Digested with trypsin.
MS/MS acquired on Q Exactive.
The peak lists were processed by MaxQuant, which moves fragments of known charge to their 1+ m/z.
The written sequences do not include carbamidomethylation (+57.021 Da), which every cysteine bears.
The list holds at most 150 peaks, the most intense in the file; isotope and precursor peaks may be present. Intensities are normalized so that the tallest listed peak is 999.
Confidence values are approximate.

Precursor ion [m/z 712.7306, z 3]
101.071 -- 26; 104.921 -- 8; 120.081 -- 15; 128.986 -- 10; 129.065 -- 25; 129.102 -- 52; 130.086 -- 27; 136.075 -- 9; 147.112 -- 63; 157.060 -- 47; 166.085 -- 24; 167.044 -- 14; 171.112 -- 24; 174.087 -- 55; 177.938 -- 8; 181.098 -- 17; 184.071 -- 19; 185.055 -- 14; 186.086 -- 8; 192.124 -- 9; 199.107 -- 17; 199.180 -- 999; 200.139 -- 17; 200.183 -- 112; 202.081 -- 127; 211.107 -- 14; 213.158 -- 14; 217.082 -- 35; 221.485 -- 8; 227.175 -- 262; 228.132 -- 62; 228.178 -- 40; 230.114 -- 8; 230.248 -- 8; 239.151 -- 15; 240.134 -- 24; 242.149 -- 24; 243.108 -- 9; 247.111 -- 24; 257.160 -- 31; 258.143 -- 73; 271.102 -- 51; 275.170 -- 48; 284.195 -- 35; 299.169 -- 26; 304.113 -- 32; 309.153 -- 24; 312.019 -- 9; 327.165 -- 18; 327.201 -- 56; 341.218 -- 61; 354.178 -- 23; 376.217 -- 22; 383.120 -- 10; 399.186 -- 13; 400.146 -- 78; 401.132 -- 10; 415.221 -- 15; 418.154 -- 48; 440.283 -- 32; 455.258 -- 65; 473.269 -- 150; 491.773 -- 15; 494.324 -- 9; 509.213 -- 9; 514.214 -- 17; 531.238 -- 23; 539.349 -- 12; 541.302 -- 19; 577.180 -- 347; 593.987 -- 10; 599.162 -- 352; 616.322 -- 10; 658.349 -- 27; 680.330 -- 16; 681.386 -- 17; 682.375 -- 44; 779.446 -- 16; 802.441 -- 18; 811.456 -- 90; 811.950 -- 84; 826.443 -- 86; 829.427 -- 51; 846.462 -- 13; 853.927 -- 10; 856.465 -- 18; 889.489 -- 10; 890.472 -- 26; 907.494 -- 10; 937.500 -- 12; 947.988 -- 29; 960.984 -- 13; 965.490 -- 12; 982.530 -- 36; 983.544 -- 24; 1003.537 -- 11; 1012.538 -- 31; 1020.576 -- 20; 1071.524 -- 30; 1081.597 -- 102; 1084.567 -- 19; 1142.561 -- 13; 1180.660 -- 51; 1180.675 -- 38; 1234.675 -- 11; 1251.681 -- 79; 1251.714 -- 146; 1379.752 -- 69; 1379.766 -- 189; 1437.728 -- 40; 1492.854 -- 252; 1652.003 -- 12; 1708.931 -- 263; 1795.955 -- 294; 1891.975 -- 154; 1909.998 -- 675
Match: no confident match
Neutral mass: 2135.170 Da